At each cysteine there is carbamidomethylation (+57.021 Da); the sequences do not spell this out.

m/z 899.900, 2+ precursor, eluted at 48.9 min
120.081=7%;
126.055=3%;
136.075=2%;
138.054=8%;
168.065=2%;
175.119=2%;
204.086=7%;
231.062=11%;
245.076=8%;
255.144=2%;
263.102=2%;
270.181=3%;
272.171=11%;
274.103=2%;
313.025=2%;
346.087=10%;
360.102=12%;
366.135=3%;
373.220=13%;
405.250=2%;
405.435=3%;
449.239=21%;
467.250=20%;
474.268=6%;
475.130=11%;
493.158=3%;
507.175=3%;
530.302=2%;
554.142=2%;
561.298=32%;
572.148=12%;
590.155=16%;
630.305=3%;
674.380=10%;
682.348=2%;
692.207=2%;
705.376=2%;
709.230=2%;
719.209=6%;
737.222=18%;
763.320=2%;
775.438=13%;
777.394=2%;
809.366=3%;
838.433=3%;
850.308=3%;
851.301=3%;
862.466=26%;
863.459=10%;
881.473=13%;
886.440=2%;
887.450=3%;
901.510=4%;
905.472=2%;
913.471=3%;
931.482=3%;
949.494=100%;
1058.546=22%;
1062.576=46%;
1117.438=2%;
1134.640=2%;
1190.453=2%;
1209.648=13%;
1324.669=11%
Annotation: 175.12 [y1 +R] | 272.17 [y2 +P] | 373.22 [y3 +T] | 474.27 [y4 +T] | 561.30 [y5 +S] | 674.38 [y6 +I] | 775.44 [y7 +T] | 862.47 [y8 +S] | 949.49 [y9 +S] | 1062.58 [y10 +I] | 1209.65 [y11 +F] | 1324.67 [y12 +D] | 231.06 [b2 +DD] | 346.09 [b3 +D] | 475.13 [b4 +E] | 590.16 [b5 +D] | 737.22 [b6 +F] | 850.31 [b7 +I] | 255.14 [y2-17] | 931.48 [y9-18] | 572.15 [b5-18] | 719.21 [b6-18] | 709.23 [a6] | 245.08 [internal DE] | 263.10 [internal DF] | 360.10 [internal DDE] | 507.18 [internal DEDF] | 120.08 [imm F]
Suggested sequence: DDDEDFISSTISTTPR (confidence 99%)
Modifications: none | Chemical formula: C74H115N19O33 | Calculated mass: 1797.7905 Da | Cleavages seen: 14 of 15 | Precursor neutral mass: 1797.785 Da | Stretches of unproven order: none

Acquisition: The sample is from Homo sapiens. Fragmented using HCD.